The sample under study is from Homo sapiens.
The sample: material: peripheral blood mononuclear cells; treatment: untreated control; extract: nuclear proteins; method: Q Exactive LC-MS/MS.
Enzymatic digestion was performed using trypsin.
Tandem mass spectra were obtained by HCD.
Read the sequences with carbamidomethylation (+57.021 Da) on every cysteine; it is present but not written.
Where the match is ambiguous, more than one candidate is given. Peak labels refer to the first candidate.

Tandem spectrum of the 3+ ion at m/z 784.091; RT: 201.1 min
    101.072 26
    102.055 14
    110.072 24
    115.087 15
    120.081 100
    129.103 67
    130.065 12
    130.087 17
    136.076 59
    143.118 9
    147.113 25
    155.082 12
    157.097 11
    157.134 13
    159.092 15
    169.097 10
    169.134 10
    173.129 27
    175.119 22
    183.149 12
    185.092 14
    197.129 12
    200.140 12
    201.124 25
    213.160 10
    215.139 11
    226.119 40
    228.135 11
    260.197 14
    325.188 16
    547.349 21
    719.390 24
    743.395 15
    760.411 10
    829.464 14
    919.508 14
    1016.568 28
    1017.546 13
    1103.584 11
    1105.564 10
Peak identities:
147.113 → y1
260.197 → y2
547.349 → y5
719.390 → y7
919.508 → y9
1016.568 → y10
1103.584 → y11
829.464 → b8
129.103 → y1-H2O
130.087 → y1-NH3
120.081 → imm F
Matches:
* KPAFNLSAFGTLSPSLGN(+0.98)SSILK, probability 0.90
Modified residues: deamidation on N18
Molecular formula: C107H172N26O33
Calculated mass: 2349.2580 Da
Bonds covered: 8 of 22
Source protein: Nuclear pore complex protein Nup153 (NUP153, P49790)
Taxon: Homo sapiens
Neutral mass: 2349.251 Da